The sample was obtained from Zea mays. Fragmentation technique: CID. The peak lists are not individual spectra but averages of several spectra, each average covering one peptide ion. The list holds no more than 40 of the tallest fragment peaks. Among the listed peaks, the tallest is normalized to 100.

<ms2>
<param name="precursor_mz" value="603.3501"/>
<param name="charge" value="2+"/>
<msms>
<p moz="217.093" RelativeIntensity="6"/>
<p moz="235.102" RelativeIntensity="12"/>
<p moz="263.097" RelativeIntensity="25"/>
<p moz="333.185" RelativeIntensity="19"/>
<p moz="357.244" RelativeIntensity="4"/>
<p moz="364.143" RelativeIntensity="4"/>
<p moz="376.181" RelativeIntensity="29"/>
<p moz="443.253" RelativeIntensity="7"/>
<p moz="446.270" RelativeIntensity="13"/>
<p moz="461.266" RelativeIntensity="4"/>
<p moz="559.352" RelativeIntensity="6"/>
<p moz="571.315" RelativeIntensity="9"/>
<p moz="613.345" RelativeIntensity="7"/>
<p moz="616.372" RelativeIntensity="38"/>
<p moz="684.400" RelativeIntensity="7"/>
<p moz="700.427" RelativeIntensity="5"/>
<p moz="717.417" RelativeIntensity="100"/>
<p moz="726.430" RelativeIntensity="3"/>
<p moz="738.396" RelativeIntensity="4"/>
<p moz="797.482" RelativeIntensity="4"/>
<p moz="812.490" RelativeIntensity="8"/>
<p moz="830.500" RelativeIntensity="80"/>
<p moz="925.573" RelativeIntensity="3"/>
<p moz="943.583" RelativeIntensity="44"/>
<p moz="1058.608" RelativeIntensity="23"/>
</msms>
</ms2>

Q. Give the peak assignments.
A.
717.417	y6+
830.500	y7+
943.583	y8+
616.372	y5+
376.181	b3+
263.097	b2+
1058.608	y9+
333.185	y2+
446.270	y3+
235.102	a2+
812.490	y7-H2O+
559.352	y4+
925.573	y8-H2O+

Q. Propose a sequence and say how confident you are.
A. FDLLTGLLWK - very strong, 99%

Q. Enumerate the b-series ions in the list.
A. b2 and b3.

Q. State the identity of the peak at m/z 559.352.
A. The ion y4+ accounts for m/z 559.352: the last 4 residues (LLWK), charge 1+.